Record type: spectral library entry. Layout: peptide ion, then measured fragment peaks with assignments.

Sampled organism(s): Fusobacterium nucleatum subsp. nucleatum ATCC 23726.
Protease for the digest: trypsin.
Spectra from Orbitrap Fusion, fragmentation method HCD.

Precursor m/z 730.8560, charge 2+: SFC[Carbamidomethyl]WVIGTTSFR
129.102/15.6
130.086/7.9
133.043/55.2 <imm(C(cam))>
136.076/11.1
143.118/5.8 <IG-CO internal>
147.113/14.5
159.092/23.7 <imm(W)>
171.113/7.1 <IG internal>
173.129/6.0
173.450/15.8
175.119/22.9 <y1>
183.150/7.3
185.129/5.3
185.165/7.0 <VI-CO internal>
197.129/8.4
199.181/28.9
200.140/5.2
201.124/11.2
207.113/47.5 <a2>
213.160/5.0 <VI internal>
215.139/8.8
227.103/5.0
227.176/21.1
228.114/5.2
228.135/9.1
229.119/6.9
233.165/25.8
234.145/4.9
235.108/21.6 <b2>
245.077/6.0
252.135/9.8
256.109/7.2
258.145/5.4
258.161/5.9 <WV-CO internal>
261.160/12.1
268.166/9.8
286.156/5.6 <WV internal>
304.130/8.7
305.162/6.2 <y2-NH3>
308.106/5.6 <FC[Carbamidomethyl] internal>
313.188/6.1
319.123/32.1 <C[Carbamidomethyl]W-CO internal>
347.118/24.9 <C[Carbamidomethyl]W internal>
392.193/7.7 <y3-NH3>
395.139/39.9 <b3>
446.187/12.0 <C[Carbamidomethyl]WV internal>
490.210/9.9
510.269/7.6 <y4>
604.330/5.0
611.316/10.2 <y5>
650.329/5.4 <y6-H2O>
651.315/6.2 <y6-NH3>
668.338/80.5 <y6>
763.412/6.7 <y7-H2O>
764.370/6.4
767.397/5.9
781.422/100.0 <y7>
877.444/5.1
880.490/61.4 <y8>
948.487/5.7
1016.575/5.9
1066.568/41.4 <y9>
1207.557/5.2
1226.600/14.9 <y10>
Estimated probability: 99%

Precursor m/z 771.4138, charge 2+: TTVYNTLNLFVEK
130.086/24.1 <y1-NH3>
136.076/30.5 <imm(Y)>
143.082/14.5
147.113/26.8 <y1>
157.134/76.9
173.129/9.9
173.454/16.9
175.108/16.0 <a2>
183.113/8.6
183.149/12.3
185.092/44.6 <b2-H2O>
185.129/100.0
186.124/12.0
187.144/52.6
199.181/8.8
201.124/10.3
203.103/21.3 <b2>
211.144/14.0
215.139/38.6
216.098/8.8
226.119/10.7
228.135/14.6
235.108/52.0
235.144/9.2
244.093/38.5
244.129/11.8
256.166/10.4
258.145/14.5 <y2-H2O>
261.090/17.9
261.156/42.4
263.103/30.0
276.156/10.7 <y2>
277.119/21.3
279.117/9.6
284.161/33.6 <b3-H2O>
286.177/14.9
299.136/12.8
315.130/16.1
320.125/9.2
332.128/23.1
374.240/31.0
375.225/9.2 <y3>
377.146/33.3
404.251/8.8
408.159/14.2
479.197/13.0
503.283/22.9
504.177/11.1
518.257/11.7
522.293/16.3 <y4>
575.214/13.3
650.352/31.2
749.420/12.0 <y6>
767.958/12.7
781.393/20.9
852.430/23.8
862.505/8.6 <y7>
950.458/10.8
951.462/17.2
981.475/19.9
1064.546/12.4
1077.594/11.8 <y9>
1240.658/8.7 <y10>
1285.564/9.0
Estimated probability: 99%